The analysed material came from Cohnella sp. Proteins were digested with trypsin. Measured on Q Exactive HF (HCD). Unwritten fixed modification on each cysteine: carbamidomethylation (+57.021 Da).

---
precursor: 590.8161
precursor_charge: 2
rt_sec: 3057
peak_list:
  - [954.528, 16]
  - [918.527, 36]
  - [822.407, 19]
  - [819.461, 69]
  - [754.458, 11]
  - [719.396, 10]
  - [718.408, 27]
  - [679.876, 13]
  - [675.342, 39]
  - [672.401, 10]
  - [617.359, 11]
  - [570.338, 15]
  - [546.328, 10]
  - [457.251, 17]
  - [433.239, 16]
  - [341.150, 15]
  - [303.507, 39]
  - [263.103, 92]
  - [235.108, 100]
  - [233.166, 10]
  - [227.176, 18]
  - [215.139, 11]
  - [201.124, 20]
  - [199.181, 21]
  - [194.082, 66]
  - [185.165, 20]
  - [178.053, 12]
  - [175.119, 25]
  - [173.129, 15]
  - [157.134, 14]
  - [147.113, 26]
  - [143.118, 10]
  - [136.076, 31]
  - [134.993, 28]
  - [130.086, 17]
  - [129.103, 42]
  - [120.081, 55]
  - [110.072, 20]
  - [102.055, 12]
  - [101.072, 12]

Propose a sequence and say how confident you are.
DFVTTALQASK
Probability: 99%
Competing matches: nothing close

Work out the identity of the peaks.
101.07 -> immonium Q, 120.08 -> immonium F, 129.10 -> y1-H2O, 130.09 -> y1-NH3, 147.11 -> y1, 173.13 -> int VT-CO, 201.12 -> int VT, 235.11 -> a2, 263.10 -> b2, 433.24 -> y4, 546.33 -> y5, 617.36 -> y6, 718.41 -> y7, 819.46 -> y8, 918.53 -> y9

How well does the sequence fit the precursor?
Against the calculated m/z of 590.8141, the error is +3.5 ppm.